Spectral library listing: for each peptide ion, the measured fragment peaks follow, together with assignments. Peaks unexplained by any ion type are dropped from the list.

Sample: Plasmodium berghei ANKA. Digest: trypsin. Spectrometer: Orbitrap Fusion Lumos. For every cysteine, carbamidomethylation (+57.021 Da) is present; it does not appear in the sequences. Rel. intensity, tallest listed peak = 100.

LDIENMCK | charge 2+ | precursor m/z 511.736
129.102 60% "y1-H2O"
147.113 52% "y1"
201.124 37% "a2"
229.119 57% "b2"
307.144 50% "y2"
681.274 73% "y5"
794.354 60% "y6"
909.383 100% "y7"
ID confidence: almost certain, 99%

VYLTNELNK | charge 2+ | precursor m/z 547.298
129.102 18% "y1-H2O"
136.076 70% "imm. Y"
147.113 9% "y1"
235.145 100% "a2"
261.157 21% "y2"
263.140 39% "b2"
345.142 15% "int(TNE)"
458.225 13% "int(LTNE)"
718.376 61% "y6"
831.460 84% "y7"
994.519 19% "y8"
ID confidence: almost certain, 99%